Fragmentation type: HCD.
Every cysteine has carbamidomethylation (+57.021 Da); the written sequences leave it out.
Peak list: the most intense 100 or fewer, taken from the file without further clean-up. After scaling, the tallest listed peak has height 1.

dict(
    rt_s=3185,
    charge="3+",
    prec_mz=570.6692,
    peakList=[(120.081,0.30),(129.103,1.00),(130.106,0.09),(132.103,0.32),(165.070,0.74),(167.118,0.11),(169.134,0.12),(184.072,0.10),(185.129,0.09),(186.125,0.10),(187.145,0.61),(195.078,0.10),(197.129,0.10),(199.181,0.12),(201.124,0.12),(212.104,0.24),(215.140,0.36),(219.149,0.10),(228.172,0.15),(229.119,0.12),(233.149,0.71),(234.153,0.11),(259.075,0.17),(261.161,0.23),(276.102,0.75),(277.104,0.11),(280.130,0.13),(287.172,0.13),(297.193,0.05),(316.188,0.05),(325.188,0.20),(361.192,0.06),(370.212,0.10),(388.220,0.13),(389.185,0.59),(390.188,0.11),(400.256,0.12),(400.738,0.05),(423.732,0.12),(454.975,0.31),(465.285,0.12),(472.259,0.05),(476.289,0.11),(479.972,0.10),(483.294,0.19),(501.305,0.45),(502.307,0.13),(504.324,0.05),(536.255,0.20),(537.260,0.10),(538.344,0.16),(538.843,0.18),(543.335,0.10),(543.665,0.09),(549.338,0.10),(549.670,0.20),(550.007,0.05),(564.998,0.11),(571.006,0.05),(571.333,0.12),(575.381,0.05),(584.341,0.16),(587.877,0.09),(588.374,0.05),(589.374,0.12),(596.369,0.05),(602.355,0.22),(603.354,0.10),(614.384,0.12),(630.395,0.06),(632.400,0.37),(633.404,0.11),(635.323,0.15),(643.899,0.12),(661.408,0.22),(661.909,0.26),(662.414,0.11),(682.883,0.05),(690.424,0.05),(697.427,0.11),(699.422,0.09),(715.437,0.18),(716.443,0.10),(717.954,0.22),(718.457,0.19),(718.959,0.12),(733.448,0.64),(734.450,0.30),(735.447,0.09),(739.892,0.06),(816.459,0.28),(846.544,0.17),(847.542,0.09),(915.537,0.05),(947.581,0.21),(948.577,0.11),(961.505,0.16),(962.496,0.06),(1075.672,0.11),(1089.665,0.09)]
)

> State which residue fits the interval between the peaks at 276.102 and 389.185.
The step is 113.083; leucine or isoleucine (L/I) has residue mass 113.084 and matches it.

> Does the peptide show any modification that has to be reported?
Yep: oxidation on M1.

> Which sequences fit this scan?
M[Oxidation]QIFVKTLTGKTITL
Confidence: 0.99
Close rivals: none

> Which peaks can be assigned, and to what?
y1 132.103
y2 233.149
y5 575.381
y6 632.400
y7 733.448
y9 947.581
y10 1075.672
y10^2 538.344
y11^2 587.877
y12^2 661.408
y13^2 717.954
b2 276.102
b3 389.185
b4 536.255
b5 635.323
b12^2 682.883
y2-H2O 215.140
y6-H2O 614.384
y7-H2O 715.437
y9-H2O^2 465.285
b2-CH4SO 212.104
b2-NH3 259.075
b3-CH4SO 325.188
b4-CH4SO 472.259
b6-CH4SO 699.422
b7-H2O^2 423.732
a3 361.192
prec-CH4SO^3 549.338
prec-NH3^3 564.998
int(GK) 186.125
int(VK) 228.172
int(IF) 261.161
int(TGK) 287.172
int(TLT) 316.188
int(TGKT) 388.220
int(LTGK) 400.256
int(FVKT) 476.289
F immonium 120.081
y2 iso1 234.153
b2 iso1 277.104
b3 iso1 390.188
b4 iso1 537.260
y10^2 iso1 538.843
prec-CH4SO^3 iso1 549.670
prec-CH4SO^3 iso2 550.007
y11^2 iso1 588.374
y6 iso1 633.404
y12^2 iso1 661.909
y12^2 iso2 662.414
y7-H2O iso1 716.443
y13^2 iso1 718.457
y13^2 iso2 718.959
y7 iso1 734.450
y9 iso1 948.577

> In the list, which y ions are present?
y1, y2, y5, y6, y7, y9, y10, y11, y12 and y13.

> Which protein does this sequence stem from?
Ubiquitin-ribosomal protein eL40 fusion protein (UBA52, P62987), residues 1 to 15 (other genes whose proteins hold it: 3).

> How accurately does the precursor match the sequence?
The theoretical value, m/z 570.6672, yields a relative error of +3.5 ppm.